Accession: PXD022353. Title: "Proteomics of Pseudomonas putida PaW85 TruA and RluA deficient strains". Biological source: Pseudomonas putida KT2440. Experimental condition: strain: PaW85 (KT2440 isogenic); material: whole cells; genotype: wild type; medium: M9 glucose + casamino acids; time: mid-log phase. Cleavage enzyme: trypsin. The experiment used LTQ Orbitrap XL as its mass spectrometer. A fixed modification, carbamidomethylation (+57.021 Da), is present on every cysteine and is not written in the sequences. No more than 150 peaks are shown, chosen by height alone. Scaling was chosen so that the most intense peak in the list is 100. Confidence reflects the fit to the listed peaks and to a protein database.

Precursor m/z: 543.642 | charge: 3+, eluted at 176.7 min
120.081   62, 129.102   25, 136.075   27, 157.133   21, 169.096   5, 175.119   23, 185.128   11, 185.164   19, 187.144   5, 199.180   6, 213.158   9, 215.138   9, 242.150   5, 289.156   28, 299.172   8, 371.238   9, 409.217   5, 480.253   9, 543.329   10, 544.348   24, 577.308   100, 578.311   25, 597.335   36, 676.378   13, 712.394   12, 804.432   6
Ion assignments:
- 577.308: y5
- 120.081: imm(F)
- 289.156: y5++
- 578.311: y5 M+1
- 175.119: y1
- 157.133: a2
- 676.378: y6
- 712.394: b8
- 185.128: b2
- 480.253: y4
- 804.432: y7
- 409.217: y3
- 169.096: int(PA)
- 242.150: int(LQ)
Suggested sequence: ALAGQSLALQVPAFSR
Certainty: 99%
Runners-up: nothing close
Modifications: none; Molecular formula: C73H121N21O21; Intensity explained: 64%; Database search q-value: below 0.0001; Protein match: Sarcosine oxidase (PP_3775, Q88GE9); Protein positions: 362-377; Residues the ladder does not order: A1-L2, A3-A8, F14-S15